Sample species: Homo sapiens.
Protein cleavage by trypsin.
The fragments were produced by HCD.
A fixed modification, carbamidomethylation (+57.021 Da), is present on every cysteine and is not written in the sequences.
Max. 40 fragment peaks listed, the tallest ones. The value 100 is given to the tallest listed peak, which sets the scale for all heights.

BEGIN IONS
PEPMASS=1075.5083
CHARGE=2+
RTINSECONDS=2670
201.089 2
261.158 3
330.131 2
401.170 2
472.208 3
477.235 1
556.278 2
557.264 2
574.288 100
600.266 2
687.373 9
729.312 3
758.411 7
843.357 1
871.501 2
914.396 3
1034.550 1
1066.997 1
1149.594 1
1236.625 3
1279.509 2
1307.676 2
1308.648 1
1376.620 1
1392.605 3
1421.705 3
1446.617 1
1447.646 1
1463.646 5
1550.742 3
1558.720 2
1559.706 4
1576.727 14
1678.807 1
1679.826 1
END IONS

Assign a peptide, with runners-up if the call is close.
AEEAAQENASDYLAIPSENK
Match probability: 0.99

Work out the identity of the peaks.
  201.089 b_2
  261.158 y_2
  330.131 b_3
  401.170 b_4
  472.208 b_5
  477.235 y_4
  556.278 y_5-H2O
  557.264 y_5-NH3
  574.288 y_5
  600.266 b_6
  687.373 y_6
  729.312 b_7
  758.411 y_7
  843.357 b_8
  871.501 y_8
  914.396 b_9
  1066.997 p-NH3(2+)
  1149.594 y_10
  1236.625 y_11
  1279.509 b_12
  1392.605 b_13
  1421.705 y_13
  1446.617 b_14-NH3
  1463.646 b_14
  1550.742 y_14
  1558.720 b_15-H2O
  1559.706 b_15-NH3
  1576.727 b_15
  1678.807 y_15

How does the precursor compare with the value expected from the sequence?
A theoretical m/z of 1075.4978 puts the error at +9.7 ppm.

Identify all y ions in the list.
y2, y4, y5, y6, y7, y8, y10, y11, y13, y14 and y15.

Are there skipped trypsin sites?
Missed cleavages: none.

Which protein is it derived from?
Sodium channel regulatory subunit beta-3 (SCN3B, Q9NY72), residues 187 to 206.